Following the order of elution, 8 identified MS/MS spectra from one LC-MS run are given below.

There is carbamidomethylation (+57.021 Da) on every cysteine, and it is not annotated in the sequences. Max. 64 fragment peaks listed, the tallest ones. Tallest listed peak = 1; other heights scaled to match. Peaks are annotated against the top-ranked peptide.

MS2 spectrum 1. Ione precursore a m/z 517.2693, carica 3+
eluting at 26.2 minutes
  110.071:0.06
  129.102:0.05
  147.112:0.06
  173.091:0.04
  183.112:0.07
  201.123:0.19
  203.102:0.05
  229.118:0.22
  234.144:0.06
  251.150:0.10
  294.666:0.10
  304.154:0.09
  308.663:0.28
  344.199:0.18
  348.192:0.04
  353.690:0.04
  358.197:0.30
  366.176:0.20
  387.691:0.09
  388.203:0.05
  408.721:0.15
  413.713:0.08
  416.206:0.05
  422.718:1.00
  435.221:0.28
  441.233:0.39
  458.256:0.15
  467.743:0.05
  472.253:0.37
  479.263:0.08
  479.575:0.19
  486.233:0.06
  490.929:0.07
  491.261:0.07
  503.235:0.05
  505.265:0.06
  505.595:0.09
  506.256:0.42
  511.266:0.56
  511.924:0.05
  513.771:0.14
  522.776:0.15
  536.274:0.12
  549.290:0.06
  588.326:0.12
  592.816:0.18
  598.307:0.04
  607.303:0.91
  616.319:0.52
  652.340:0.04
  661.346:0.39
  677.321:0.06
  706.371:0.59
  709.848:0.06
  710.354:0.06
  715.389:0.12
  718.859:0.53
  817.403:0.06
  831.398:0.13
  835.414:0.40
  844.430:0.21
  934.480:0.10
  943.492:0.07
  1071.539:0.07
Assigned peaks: 147.112 [y1], 234.144 [y2], 435.221 [y4], 506.256 [y5], 607.303 [y6], 304.154 [y6^2+], 706.371 [y7], 353.690 [y7^2+], 835.414 [y8], 934.480 [y9], 467.743 [y9^2+], 1071.539 [y10], 536.274 [y10^2+], 592.816 [y11^2+], 661.346 [y12^2+], 441.233 [y12^3+], 718.859 [y13^2+], 479.575 [y13^3+], 229.118 [b2], 366.176 [b3], 479.263 [b4], 616.319 [b5], 308.663 [b5^2+], 715.389 [b6], 358.197 [b6^2+], 844.430 [b7], 422.718 [b7^2+], 943.492 [b8], 472.253 [b8^2+], 522.776 [b9^2+], 129.102 [y1-H2O], 817.403 [y8-H2O], 652.340 [y12-H2O^2+], 709.848 [y13-H2O^2+], 598.307 [b5-H2O], 413.713 [b7-H2O^2+], 513.771 [b9-H2O^2+], 549.290 [b10-H2O^2+], 201.123 [a2], 588.326 [a5], 511.266 [p-H2O^3+], 173.091 [int(TA)], 251.150 [int(HL)], 503.235 [int(DHLH)], 110.071 [immonium H], 710.354 [y13-H2O^2+ isotope]
Sequences that fit:
1. LDHLHVEVTASNSK, probability 0.99

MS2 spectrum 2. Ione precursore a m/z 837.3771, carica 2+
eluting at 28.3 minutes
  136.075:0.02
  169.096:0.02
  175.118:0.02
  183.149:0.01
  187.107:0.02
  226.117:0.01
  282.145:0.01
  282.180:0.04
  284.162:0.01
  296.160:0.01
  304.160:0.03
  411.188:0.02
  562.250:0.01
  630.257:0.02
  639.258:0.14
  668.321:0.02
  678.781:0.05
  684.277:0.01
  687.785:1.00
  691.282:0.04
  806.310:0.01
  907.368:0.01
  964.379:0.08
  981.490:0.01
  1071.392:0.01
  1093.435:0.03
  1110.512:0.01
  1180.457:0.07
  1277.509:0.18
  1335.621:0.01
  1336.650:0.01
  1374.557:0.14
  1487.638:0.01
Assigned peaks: 175.118 [y1], 304.160 [y2], 562.250 [y4], 691.282 [y5], 806.310 [y6], 907.368 [y7], 964.379 [y8], 1093.435 [y9], 1180.457 [y10], 1277.509 [y11], 639.258 [y11^2+], 1374.557 [y12], 687.785 [y12^2+], 1487.638 [y13], 187.107 [b2], 630.257 [y11-H2O^2+], 678.781 [y12-H2O^2+], 169.096 [b2-H2O], 282.180 [b3-H2O], 282.145 [int(PPS)], 411.188 [int(PPSE)]
Sequences that fit:
1. VSLPPSEGTDEEEER, probability 0.99

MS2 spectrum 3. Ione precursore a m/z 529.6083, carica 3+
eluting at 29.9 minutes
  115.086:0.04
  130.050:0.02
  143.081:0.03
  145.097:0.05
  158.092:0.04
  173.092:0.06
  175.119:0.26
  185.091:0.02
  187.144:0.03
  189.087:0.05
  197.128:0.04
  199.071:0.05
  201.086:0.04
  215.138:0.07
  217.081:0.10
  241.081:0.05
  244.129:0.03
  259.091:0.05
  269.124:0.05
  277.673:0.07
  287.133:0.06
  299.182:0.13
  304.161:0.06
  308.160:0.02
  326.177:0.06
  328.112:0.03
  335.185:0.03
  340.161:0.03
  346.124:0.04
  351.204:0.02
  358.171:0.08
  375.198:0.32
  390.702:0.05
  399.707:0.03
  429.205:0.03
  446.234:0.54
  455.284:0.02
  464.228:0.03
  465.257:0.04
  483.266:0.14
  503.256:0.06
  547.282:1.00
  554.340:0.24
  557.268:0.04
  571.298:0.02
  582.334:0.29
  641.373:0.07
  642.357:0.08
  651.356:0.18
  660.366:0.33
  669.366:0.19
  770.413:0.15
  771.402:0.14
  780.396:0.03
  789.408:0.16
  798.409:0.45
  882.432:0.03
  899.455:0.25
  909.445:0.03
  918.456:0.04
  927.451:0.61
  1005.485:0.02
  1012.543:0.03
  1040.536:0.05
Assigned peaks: 175.119 [y1], 304.161 [y2], 375.198 [y3], 446.234 [y4], 547.282 [y5], 660.366 [y6], 789.408 [y7], 918.456 [y8], 1005.485 [y9], 143.081 [b2], 299.182 [b3], 483.266 [b5], 582.334 [b6], 669.366 [b7], 335.185 [b7^2+], 798.409 [b8], 399.707 [b8^2+], 927.451 [b9], 464.228 [b9^2+], 1040.536 [b10], 571.298 [b11^2+], 158.092 [y1-NH3], 287.133 [y2-NH3], 358.171 [y3-NH3], 429.205 [y4-NH3], 642.357 [y6-H2O], 771.402 [y7-H2O], 465.257 [b5-H2O], 651.356 [b7-H2O], 326.177 [b7-H2O^2+], 780.396 [b8-H2O], 390.702 [b8-H2O^2+], 909.445 [b9-H2O], 115.086 [a2], 554.340 [a6], 641.373 [a7], 770.413 [a8], 899.455 [a9], 1012.543 [a10], 145.097 [int(TA-CO)], 173.092 [int(TA)], 185.091 [int(PS)], 187.144 [int(LT-CO)], 189.087 [int(SE-CO)], 197.128 [int(LT-H2O)], 199.071 [int(SE-H2O)], 201.086 [int(AE)], 215.138 [int(LT)], 217.081 [int(SE)], 241.081 [int(EE-H2O)], 244.129 [int(TAA)], 259.091 [int(EE)], 328.112 [int(SEE-H2O)], 346.124 [int(SEE)]
Sequences that fit:
1. AARPSVSEELTAAER, probability 0.99

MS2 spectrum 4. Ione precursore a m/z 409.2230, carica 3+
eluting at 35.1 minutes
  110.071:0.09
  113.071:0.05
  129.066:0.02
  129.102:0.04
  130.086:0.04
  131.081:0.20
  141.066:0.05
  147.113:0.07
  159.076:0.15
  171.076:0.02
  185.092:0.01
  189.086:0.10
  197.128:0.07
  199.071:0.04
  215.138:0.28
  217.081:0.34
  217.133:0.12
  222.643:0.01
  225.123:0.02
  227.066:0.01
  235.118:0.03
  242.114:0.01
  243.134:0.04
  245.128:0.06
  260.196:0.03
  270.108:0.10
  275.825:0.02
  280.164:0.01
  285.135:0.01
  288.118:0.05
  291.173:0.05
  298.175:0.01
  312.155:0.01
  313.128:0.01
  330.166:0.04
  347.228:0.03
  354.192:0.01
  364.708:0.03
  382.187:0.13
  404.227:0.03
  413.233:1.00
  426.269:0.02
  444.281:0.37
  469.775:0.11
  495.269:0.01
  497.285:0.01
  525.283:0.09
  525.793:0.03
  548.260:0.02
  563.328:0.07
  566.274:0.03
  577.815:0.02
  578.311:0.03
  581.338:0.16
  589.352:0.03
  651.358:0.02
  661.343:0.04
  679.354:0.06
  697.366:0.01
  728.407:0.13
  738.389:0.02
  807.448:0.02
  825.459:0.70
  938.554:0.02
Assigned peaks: 147.113 [y1], 260.196 [y2], 347.228 [y3], 444.281 [y4], 222.643 [y4^2+], 581.338 [y5], 291.173 [y5^2+], 728.407 [y6], 364.708 [y6^2+], 825.459 [y7], 413.233 [y7^2+], 469.775 [y8^2+], 577.815 [y10^2+], 159.076 [b2], 288.118 [b3], 129.102 [y1-H2O], 130.086 [y1-NH3], 426.269 [y4-H2O], 563.328 [y5-H2O], 807.448 [y7-H2O], 404.227 [y7-H2O^2+], 141.066 [b2-H2O], 270.108 [b3-H2O], 131.081 [a2], 185.092 [int(PS)], 189.086 [int(SE-CO)], 199.071 [int(SE-H2O)], 215.138 [int(EI-CO)], 217.081 [int(SE)], 217.133 [int(PF-CO)], 225.123 [int(EI-H2O)], 235.118 [int(HP)], 243.134 [int(EI)], 245.128 [int(PF)], 280.164 [int(PSI-H2O)], 285.135 [int(FH)], 298.175 [int(PSI)], 312.155 [int(SEI-H2O)], 330.166 [int(SEI)], 382.187 [int(PFH)], 495.269 [int(IPFH)], 566.274 [int(PFHPS)], 679.354 [int(PFHPSI)], 110.071 [immonium H]
Sequences that fit:
1. ASEIPFHPSIK, probability 0.99

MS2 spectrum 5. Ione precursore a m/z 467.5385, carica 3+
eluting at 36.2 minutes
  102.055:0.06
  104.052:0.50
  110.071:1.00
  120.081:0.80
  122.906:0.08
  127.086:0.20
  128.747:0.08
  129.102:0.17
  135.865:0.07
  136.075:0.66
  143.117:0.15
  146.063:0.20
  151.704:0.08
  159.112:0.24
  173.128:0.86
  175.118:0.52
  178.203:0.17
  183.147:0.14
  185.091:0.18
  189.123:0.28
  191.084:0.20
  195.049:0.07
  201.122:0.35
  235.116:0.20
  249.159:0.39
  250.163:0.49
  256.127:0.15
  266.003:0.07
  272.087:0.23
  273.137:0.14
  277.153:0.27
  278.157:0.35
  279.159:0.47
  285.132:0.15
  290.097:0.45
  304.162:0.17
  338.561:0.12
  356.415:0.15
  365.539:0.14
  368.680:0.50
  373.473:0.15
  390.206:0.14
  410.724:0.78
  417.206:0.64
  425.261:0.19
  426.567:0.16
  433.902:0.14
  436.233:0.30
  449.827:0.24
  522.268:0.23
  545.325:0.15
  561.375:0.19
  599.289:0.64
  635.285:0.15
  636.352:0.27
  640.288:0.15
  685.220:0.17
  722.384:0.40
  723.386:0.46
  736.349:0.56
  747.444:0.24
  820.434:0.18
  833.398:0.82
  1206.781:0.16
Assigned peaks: 175.118 [y1], 436.233 [y3], 599.289 [y4], 736.349 [y5], 368.680 [y5^2+], 833.398 [y6], 417.206 [y6^2+], 635.285 [y10^2+], 191.084 [a2], 272.087 [int(SSD-H2O)], 290.097 [int(SSD)], 104.052 [immonium M], 110.071 [immonium H], 120.081 [immonium F], 136.075 [immonium Y]
Sequences that fit:
1. MSSDFPHYNFR, probability 0.99

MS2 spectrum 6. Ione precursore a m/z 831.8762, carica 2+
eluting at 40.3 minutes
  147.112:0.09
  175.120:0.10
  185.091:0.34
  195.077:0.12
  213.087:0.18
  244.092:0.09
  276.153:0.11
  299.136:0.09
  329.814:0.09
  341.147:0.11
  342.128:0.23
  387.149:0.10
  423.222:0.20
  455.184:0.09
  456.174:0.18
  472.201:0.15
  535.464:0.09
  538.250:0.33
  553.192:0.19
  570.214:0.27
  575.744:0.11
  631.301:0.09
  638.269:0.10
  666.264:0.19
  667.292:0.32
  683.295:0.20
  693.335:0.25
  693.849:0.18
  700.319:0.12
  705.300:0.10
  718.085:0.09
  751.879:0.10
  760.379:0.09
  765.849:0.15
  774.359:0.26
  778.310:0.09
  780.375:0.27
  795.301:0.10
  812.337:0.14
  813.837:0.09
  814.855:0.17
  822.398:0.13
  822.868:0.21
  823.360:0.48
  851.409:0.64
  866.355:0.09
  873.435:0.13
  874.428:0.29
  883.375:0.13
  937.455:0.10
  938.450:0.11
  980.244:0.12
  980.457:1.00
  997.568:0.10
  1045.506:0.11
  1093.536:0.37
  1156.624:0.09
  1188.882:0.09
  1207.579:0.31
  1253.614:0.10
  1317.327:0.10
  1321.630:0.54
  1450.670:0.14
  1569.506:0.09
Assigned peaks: 147.112 [y1], 276.153 [y2], 423.222 [y3], 538.250 [y4], 667.292 [y5], 780.375 [y6], 851.409 [y7], 980.457 [y8], 1093.536 [y9], 1207.579 [y10], 1321.630 [y11], 1450.670 [y12], 774.359 [y13^2+], 213.087 [b2], 342.128 [b3], 456.174 [b4], 570.214 [b5], 683.295 [b6], 812.337 [b7], 883.375 [b8], 765.849 [y13-NH3^2+], 195.077 [b2-H2O], 553.192 [b5-NH3], 666.264 [b6-NH3], 866.355 [b8-NH3], 185.091 [a2], 822.868 [p-H2O^2+], 823.360 [p-NH3^2+], 244.092 [int(EN)], 341.147 [int(PEN)], 455.184 [int(PENN)]
Sequences that fit:
1. DPENNLEALEDFEK, probability 0.99

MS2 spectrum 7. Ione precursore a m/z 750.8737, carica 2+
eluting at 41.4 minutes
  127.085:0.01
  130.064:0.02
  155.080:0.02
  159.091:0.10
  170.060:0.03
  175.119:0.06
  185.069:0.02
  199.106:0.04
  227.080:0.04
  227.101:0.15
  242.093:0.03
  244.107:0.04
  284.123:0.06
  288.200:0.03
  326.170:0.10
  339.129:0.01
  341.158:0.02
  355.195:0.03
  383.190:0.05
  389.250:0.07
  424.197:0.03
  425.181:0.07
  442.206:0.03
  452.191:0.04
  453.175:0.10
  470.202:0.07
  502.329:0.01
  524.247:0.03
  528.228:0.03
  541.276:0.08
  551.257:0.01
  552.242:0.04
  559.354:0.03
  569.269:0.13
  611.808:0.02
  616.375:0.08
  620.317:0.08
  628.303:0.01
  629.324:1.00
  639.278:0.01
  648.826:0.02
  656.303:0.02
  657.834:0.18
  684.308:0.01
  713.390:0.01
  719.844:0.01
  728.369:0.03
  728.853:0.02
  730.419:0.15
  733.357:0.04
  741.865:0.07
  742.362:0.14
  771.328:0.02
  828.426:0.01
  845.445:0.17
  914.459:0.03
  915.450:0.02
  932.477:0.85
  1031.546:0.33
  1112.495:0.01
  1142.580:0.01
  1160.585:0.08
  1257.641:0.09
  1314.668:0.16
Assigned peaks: 175.119 [y1], 288.200 [y2], 389.250 [y3], 502.329 [y4], 559.354 [y5], 616.375 [y6], 730.419 [y7], 845.445 [y8], 932.477 [y9], 1031.546 [y10], 1160.585 [y11], 1257.641 [y12], 629.324 [y12^2+], 1314.668 [y13], 657.834 [y13^2+], 244.107 [b2], 341.158 [b3], 470.202 [b4], 569.269 [b5], 656.303 [b6], 771.328 [b7], 1112.495 [b11], 713.390 [y7-NH3], 828.426 [y8-NH3], 914.459 [y9-H2O], 915.450 [y9-NH3], 1142.580 [y11-H2O], 620.317 [y12-H2O^2+], 648.826 [y13-H2O^2+], 452.191 [b4-H2O], 551.257 [b5-H2O], 442.206 [a4], 541.276 [a5], 628.303 [a6], 741.865 [p-H2O^2+], 742.362 [p-NH3^2+], 127.085 [int(GP-CO)], 155.080 [int(GP)], 199.106 [int(PE-CO)], 227.101 [int(PE)], 284.123 [int(GPE)], 326.170 [int(PEV)], 383.190 [int(GPEV)], 528.228 [int(PEVSD)], 159.091 [immonium W]
Sequences that fit:
1. WGPEVSDNGGLTLR, probability 0.99

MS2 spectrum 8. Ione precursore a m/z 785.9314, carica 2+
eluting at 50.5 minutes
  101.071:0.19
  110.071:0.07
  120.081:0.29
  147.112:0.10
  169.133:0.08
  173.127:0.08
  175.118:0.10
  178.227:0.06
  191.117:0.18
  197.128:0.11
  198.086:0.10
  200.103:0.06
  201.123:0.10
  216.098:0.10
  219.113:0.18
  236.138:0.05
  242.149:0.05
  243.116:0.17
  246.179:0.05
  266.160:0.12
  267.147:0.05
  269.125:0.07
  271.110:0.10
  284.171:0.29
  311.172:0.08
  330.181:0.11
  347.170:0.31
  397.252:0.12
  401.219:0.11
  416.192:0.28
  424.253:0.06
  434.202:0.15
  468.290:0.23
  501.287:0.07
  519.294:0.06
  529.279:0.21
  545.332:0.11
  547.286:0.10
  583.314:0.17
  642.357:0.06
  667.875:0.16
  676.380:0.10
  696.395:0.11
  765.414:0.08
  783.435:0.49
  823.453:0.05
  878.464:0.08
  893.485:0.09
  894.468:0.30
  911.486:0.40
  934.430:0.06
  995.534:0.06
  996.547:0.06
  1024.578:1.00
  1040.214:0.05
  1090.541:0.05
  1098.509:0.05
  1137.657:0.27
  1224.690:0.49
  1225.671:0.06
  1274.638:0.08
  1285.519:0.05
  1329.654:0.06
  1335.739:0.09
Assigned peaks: 147.112 [y1], 284.171 [y2], 397.252 [y3], 468.290 [y4], 583.314 [y5], 696.395 [y6], 783.435 [y7], 911.486 [y8], 1024.578 [y9], 1137.657 [y10], 1224.690 [y11], 219.113 [b2], 347.170 [b3], 434.202 [b4], 547.286 [b5], 266.160 [y2-H2O], 267.147 [y2-NH3], 765.414 [y7-H2O], 893.485 [y8-H2O], 894.468 [y8-NH3], 1335.739 [y12-NH3], 667.875 [y12-H2O^2+], 416.192 [b4-H2O], 529.279 [b5-H2O], 642.357 [b6-H2O], 191.117 [a2], 519.294 [a5], 173.127 [int(SI-CO)], 198.086 [int(QS-H2O)], 200.103 [int(AQ)], 201.123 [int(SI)], 216.098 [int(QS)], 242.149 [int(LQ)], 101.071 [immonium Q], 110.071 [immonium H], 120.081 [immonium F]
Sequences that fit:
1. FAQSILQSLDALHK, probability 0.99

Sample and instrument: The spectra were recorded with HCD fragmentation. No biological sample was used; the peptides were synthesised.